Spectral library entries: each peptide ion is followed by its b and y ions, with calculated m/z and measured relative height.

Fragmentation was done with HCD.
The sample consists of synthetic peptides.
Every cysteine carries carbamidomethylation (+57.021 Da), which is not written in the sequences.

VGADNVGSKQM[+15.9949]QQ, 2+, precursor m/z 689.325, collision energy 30
- 147.076 | 12 y1
- 157.097 | 16 b2
- 228.134 | 10 b3
- 275.135 | 9 y2
- 343.161 | 23 b4
- 422.170 | 12 y3
- 457.204 | 25 b5
- 461.227 | 1 y8++
- 550.229 | 7 y4
- 552.261 | 4 b11++
- 556.273 | 24 b6
- 575.761 | 3 y10++
- 611.280 | 2 y11++
- 613.294 | 2 b7
- 616.290 | 8 b12++
- 639.791 | 6 y12++
- 678.324 | 11 y5
- 700.326 | 2 b8
- 765.356 | 13 y6
- 822.377 | 100 y7
- 828.421 | 3 b9
- 921.446 | 16 y8
- 956.480 | 6 b10
- 1035.489 | 10 y9
- 1103.515 | 6 b11
- 1150.516 | 5 y10
- 1231.574 | 3 b12
- 1278.574 | 2 y12

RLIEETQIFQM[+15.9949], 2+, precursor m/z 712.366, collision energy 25
- 166.053 | 39 y1
- 270.192 | 1 b2
- 294.112 | 46 y2
- 371.708 | 1 b6++
- 383.277 | 6 b3
- 435.738 | 5 b7++
- 441.180 | 52 y3
- 492.280 | 12 b8++
- 512.319 | 5 b4
- 554.264 | 9 y4
- 565.814 | 6 b9++
- 629.843 | 3 b10++
- 641.362 | 9 b5
- 682.323 | 3 y5
- 742.409 | 8 b6
- 783.371 | 2 y6
- 870.468 | 37 b7
- 983.552 | 100 b8
- 1041.456 | 1 y8
- 1130.620 | 70 b9
- 1258.679 | 33 b10

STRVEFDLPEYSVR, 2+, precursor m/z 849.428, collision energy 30
- 175.119 | 26 y1
- 189.087 | 4 b2
- 274.187 | 2 y2
- 345.188 | 13 b3
- 361.219 | 3 y3
- 444.257 | 3 b4
- 523.269 | 1 b9++
- 524.283 | 26 y4
- 573.299 | 12 b5
- 653.325 | 1 y5
- 720.367 | 3 b6
- 750.378 | 26 y6
- 755.388 | 6 y12++
- 835.394 | 96 b7
- 863.462 | 100 y7
- 948.479 | 25 b8
- 978.489 | 12 y8
- 1125.557 | 19 y9
- 1174.574 | 22 b10
- 1254.600 | 16 y10
- 1337.637 | 5 b11
- 1353.668 | 17 y11
- 1424.669 | 7 b12
- 1523.738 | 5 b13

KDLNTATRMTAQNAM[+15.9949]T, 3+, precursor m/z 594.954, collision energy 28
- 120.066 | 35 y1
- 244.129 | 6 b2
- 267.101 | 30 y2
- 338.138 | 6 y3
- 450.749 | 4 b8++
- 516.269 | 6 b9++
- 566.793 | 9 b10++
- 572.304 | 4 b5
- 602.311 | 22 b11++
- 643.341 | 2 b6
- 666.340 | 52 b12++
- 723.362 | 98 b13++
- 758.880 | 100 b14++
- 827.880 | 6 y15++
- 832.398 | 22 b15++
- 1203.615 | 4 b11

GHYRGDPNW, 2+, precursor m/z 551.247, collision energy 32
- 195.088 | 44 b2
- 205.097 | 30 y1
- 319.140 | 7 y2
- 343.654 | 34 b6++
- 358.151 | 5 b3
- 392.180 | 19 b7++
- 416.193 | 17 y3
- 449.202 | 27 b8++
- 514.252 | 8 b4
- 522.736 | 4 y8++
- 571.274 | 3 b5
- 686.300 | 100 b6
- 744.342 | 4 y6
- 783.353 | 10 b7
- 897.396 | 62 b8
- 907.406 | 29 y7

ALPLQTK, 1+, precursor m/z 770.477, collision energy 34
- 147.113 | 2 y1
- 185.128 | 4 b2
- 248.160 | 5 y2
- 282.181 | 14 b3
- 376.219 | 16 y3
- 395.265 | 4 b4
- 489.303 | 8 y4
- 523.324 | 4 b5
- 586.356 | 100 y5
- 624.372 | 3 b6
- 699.440 | 4 y6

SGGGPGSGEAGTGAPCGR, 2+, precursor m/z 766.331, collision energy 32
- 145.061 | 2 b2
- 175.119 | 3 y1
- 202.082 | 3 b3
- 232.140 | 7 y2
- 259.104 | 8 b4
- 356.156 | 7 b5
- 392.171 | 5 y3
- 413.178 | 7 b6
- 489.224 | 100 y4
- 500.210 | 7 b7
- 557.231 | 3 b8
- 560.261 | 13 y5
- 617.282 | 36 y6
- 637.283 | 85 y14++
- 665.794 | 18 y15++
- 686.274 | 6 b9
- 694.305 | 5 y16++
- 718.330 | 18 y7
- 722.815 | 2 y17++
- 757.311 | 22 b10
- 775.352 | 69 y8
- 814.333 | 1 b11
- 846.389 | 64 y9
- 915.380 | 2 b12
- 972.402 | 1 b13
- 975.431 | 20 y10
- 1032.453 | 67 y11
- 1043.439 | 4 b14
- 1119.485 | 25 y12
- 1176.506 | 16 y13
- 1273.559 | 9 y14

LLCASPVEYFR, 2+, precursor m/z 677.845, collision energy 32
- 175.119 | 14 y1
- 227.175 | 23 b2
- 322.187 | 5 y2
- 387.206 | 19 b3
- 405.711 | 5 y6++
- 485.251 | 12 y3
- 614.293 | 12 y4
- 713.362 | 4 y5
- 810.414 | 100 y6
- 897.446 | 85 y7
- 968.484 | 69 y8
- 1128.514 | 79 y9

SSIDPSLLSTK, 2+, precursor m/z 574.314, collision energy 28
- 147.113 | 2 y1
- 175.071 | 20 b2
- 248.160 | 1 y2
- 288.155 | 3 b3
- 335.193 | 8 y3
- 373.226 | 24 y7++
- 403.182 | 12 b4
- 430.740 | 3 y8++
- 448.277 | 5 y4
- 487.282 | 1 y9++
- 561.361 | 2 y5
- 648.393 | 6 y6
- 745.445 | 100 y7
- 860.472 | 62 y8
- 973.556 | 19 y9
- 1060.589 | 2 y10

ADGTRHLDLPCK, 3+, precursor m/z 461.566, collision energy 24
- 147.113 | 10 y1
- 187.071 | 17 b2
- 307.143 | 4 y2
- 319.654 | 14 b6++
- 373.199 | 6 y6++
- 376.196 | 15 b7++
- 404.196 | 41 y3
- 433.709 | 36 b8++
- 441.729 | 3 y7++
- 490.251 | 20 b9++
- 501.242 | 3 b5
- 517.280 | 29 y4
- 519.779 | 3 y8++
- 538.778 | 8 b10++
- 570.303 | 6 y9++
- 598.814 | 100 y10++
- 618.793 | 12 b11++
- 632.307 | 31 y5
- 638.300 | 25 b6
- 656.327 | 72 y11++
- 745.391 | 9 y6
- 866.411 | 4 b8
- 979.496 | 6 b9

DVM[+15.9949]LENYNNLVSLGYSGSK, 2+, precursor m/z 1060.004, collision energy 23
- 147.113 | 2 y1
- 234.145 | 3 y2
- 291.166 | 11 y3
- 362.138 | 28 b3
- 378.198 | 23 y4
- 475.222 | 17 b4
- 541.262 | 10 y5
- 598.283 | 62 y6
- 604.265 | 24 b5
- 711.367 | 17 y7
- 718.308 | 8 b6
- 798.399 | 100 y8
- 879.439 | 4 y16++
- 881.371 | 20 b7
- 897.468 | 29 y9
- 952.957 | 16 y17++
- 995.414 | 5 b8
- 1010.552 | 10 y10
- 1109.457 | 6 b9
- 1124.595 | 11 y11
- 1222.541 | 19 b10
- 1238.638 | 22 y12
- 1321.609 | 28 b11
- 1401.701 | 14 y13
- 1408.641 | 4 b12
- 1515.744 | 21 y14
- 1521.725 | 5 b13
- 1578.747 | 1 b14
- 1644.786 | 7 y15
- 1757.870 | 3 y16

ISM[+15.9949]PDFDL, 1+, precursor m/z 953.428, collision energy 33
- 132.102 | 1 y1
- 201.123 | 4 b2
- 247.129 | 11 y2
- 348.159 | 7 b3
- 394.197 | 12 y3
- 509.224 | 3 y4
- 606.277 | 100 y5
- 707.307 | 2 b6
- 753.312 | 5 y6

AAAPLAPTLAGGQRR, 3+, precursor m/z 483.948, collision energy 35
- 143.081 | 65 b2
- 175.119 | 14 y1
- 214.119 | 12 b3
- 322.683 | 1 y6++
- 379.225 | 3 y7++
- 429.749 | 5 y8++
- 478.275 | 100 y9++
- 513.794 | 100 y10++
- 570.336 | 54 y11++
- 573.322 | 2 y5
- 618.862 | 63 y12++
- 644.359 | 2 y6
- 654.381 | 11 y13++
- 689.899 | 2 y14++
- 955.543 | 4 y9
- 1026.580 | 1 y10

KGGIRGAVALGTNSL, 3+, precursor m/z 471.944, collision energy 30
- 132.102 | 75 y1
- 186.124 | 2 b2
- 219.134 | 78 y2
- 320.698 | 2 b7++
- 333.177 | 4 y3
- 356.229 | 10 b4
- 370.232 | 10 b8++
- 405.751 | 53 b9++
- 462.293 | 83 b10++
- 490.804 | 84 b11++
- 512.330 | 2 b5
- 541.327 | 93 b12++
- 598.349 | 100 b13++
- 604.330 | 2 y6
- 640.389 | 3 b7
- 641.865 | 44 b14++
- 739.457 | 11 b8
- 810.494 | 23 b9
- 923.578 | 13 b10
- 980.600 | 11 b11
- 1081.648 | 4 b12